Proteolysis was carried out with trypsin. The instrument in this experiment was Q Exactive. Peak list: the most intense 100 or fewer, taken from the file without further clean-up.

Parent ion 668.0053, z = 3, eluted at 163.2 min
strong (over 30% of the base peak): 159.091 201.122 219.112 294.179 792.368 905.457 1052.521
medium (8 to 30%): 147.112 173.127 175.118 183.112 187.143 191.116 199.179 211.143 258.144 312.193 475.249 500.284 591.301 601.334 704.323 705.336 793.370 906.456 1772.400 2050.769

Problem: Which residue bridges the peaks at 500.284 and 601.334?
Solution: The difference is 101.050, which corresponds to threonine (T), residue mass 101.048.

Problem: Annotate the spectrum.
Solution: 147.112 = y1 +K, 591.301 = y5, 705.336 = y6 +N, 792.368 = y7 +S, 905.457 = y8 +L, 1052.521 = y9 +F, 219.112 = b2 +FA, 500.284 = b5 +APL, 601.334 = b6 +T, 258.144 = y2-H2O, 191.116 = a2, 173.127 = LS-CO internal, 183.112 = LS-H2O internal, 201.122 = LS internal, 211.143 = PL internal, 294.179 = PLT-H2O internal, 312.193 = PLT internal, 159.091 = Imm-W, 793.370 = y7 isotope, 906.456 = y8 isotope

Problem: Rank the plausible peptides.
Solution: FAAPLTYWFLSNSDLEK 0.99

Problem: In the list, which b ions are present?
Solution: b2, b5 and b6.

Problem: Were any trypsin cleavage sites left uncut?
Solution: Count: 0.